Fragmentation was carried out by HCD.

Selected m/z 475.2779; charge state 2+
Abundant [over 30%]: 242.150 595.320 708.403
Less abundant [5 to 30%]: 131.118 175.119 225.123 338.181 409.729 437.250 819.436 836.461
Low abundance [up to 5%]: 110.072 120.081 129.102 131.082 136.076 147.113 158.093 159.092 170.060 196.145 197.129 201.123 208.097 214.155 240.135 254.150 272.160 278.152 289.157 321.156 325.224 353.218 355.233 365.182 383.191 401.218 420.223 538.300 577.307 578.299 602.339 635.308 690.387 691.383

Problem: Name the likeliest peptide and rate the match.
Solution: IQLGTVYR
Conf.: 99%

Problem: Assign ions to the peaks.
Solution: y1 175.119, y2 338.181, y3 437.250, y4 538.300, y5 595.320, y6 708.403, y7 836.461, b2 242.150, b3 355.233, y1-NH3 158.093, y2-NH3 321.156, y3-NH3 420.223, y5-H2O 577.307, y5-H2O²⁺ 289.157, y6-H2O 690.387, y6-NH3 691.383, y7-NH3 819.436, y7-H2O²⁺ 409.729, b2-NH3 225.123, a2 214.155, int(TV) 201.123, int(LGT-H2O) 254.150, int(LGT) 272.160, immonium Y 136.076